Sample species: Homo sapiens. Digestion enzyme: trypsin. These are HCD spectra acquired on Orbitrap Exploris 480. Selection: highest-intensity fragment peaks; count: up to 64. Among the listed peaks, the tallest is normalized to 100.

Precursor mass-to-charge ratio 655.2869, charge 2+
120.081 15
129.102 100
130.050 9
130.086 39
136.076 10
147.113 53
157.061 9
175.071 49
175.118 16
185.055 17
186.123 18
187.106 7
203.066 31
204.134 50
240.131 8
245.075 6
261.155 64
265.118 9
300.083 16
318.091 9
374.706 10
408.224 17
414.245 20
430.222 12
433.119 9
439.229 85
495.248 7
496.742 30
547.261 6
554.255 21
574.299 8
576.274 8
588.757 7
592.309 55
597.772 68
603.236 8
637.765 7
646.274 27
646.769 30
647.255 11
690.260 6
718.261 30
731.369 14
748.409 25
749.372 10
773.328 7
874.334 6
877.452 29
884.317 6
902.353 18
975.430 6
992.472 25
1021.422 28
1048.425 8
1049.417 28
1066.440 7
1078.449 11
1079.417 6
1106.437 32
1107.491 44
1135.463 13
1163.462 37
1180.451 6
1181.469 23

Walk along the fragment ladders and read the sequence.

Precursor m/z 655.2869 at 2+ works out to 1308.559 Da neutral mass.

Reading the y ions from the C-terminus, with water plus a proton (19.018) as the start:
y1 147.113: +128.095 = K
y2 204.134: +57.021 = G
y3 261.155: +57.021 = G
y4 408.224: +147.069 = F
y6 592.309: +184.085 = maybe P + S; order not shown
y7 748.409: +156.100 = R
y8 877.452: +129.043 = E
y9 992.472: +115.020 = D
Last y ion to whole peptide (MH+): 317.09 = residues not identified by this step

Reading from the N-terminal end, the b series starts at a proton (1.007):
b2 203.066: +202.059 = maybe A + M, or D + S; order not shown
b3 318.091: +115.025 = D
b4 433.119: +115.028 = D
b6 718.261: +285.142 = maybe E + R, or V + W; order not shown
b8 902.353: +184.092 = maybe P + S; order not shown
b9 1049.417: +147.064 = F
b10 1106.437: +57.020 = G
b11 1163.462: +57.025 = G
Subtract the last b ion from the whole peptide (MH+, less water): 128.09 = K

That gives [gap 202.059]DDER[gap 184.092]FGGK; these steps do not settle the rest.

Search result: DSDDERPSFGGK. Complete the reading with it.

DS weighs 202.059, for the gap of 202.059.
PS weighs 184.085, for the gap of 184.092.
Peptide mass: 1308.558 Da (calculated).

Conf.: 0.99
Peak annotations: y1 = 147.113, y2 = 204.134, y3 = 261.155, y4 = 408.224, y6 = 592.309, y7 = 748.409, y7^2 = 374.706, y8 = 877.452, y8^2 = 439.229, y9 = 992.472, y9^2 = 496.742, y10^2 = 554.255, y11^2 = 597.772, b2 = 203.066, b3 = 318.091, b4 = 433.119, b6 = 718.261, b8 = 902.353, b9 = 1049.417, b10 = 1106.437, b11 = 1163.462, y1-H2O = 129.102, y1-NH3 = 130.086, y2-H2O = 186.123, y2-NH3 = 187.106, y6-H2O = 574.299, y8-H2O^2 = 430.222, b2-H2O = 185.055, b3-H2O = 300.083, a2 = 175.071, a9 = 1021.422, a10 = 1078.449, a11 = 1135.463, prec-H2O^2 = 646.274, prec-NH3^2 = 646.769, internal DE = 245.075, F immonium = 120.081